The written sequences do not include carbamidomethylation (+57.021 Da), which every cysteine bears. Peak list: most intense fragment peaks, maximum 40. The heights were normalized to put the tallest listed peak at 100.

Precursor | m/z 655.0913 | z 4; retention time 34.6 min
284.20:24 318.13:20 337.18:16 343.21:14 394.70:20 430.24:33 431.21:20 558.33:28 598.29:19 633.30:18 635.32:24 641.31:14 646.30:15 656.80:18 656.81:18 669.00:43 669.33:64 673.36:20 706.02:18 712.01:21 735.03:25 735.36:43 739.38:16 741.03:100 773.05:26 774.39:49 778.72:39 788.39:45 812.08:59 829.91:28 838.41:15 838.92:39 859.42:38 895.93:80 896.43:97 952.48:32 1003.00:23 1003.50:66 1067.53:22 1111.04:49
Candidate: AIVLSETLDQANDKFLAN[Deamidated]DKSPAR (high)
PTMs: deamidation on N18
Molecular formula: C113H185N31O40
Calculated monoisotopic mass: 2616.3395 Da
Share of listed intensity explained: 69%
Ions assigned:
* 284.20 = b3
* 337.18 = y6^2
* 343.21 = y3
* 394.70 = y7^2
* 430.24 = y4
* 431.21 = int(LSET)
* 558.33 = y5
* 635.32 = y17^3
* 669.00 = y18^3
* 669.33 = y18^3+i
* 673.36 = y6
* 712.01 = y19^3
* 741.03 = y20^3
* 774.39 = y14^2
* 778.72 = y21^3
* 788.39 = y7
* 829.91 = y15-NH3^2
* 838.41 = y15^2
* 859.42 = y8
* 895.93 = y16^2
* 896.43 = y16^2+i
* 952.48 = y17^2
* 1003.00 = y18^2
* 1067.53 = y19^2
* 1111.04 = y20^2

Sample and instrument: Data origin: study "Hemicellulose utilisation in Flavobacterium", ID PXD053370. In terms of species, the sample is from Flavobacterium sp. F52. Sample conditions: strain: DSM2064 (UW101); material: whole cells; medium: minimal A medium with xyloglucan. Proteolysis was carried out with trypsin. Note that the instrument was Orbitrap Fusion.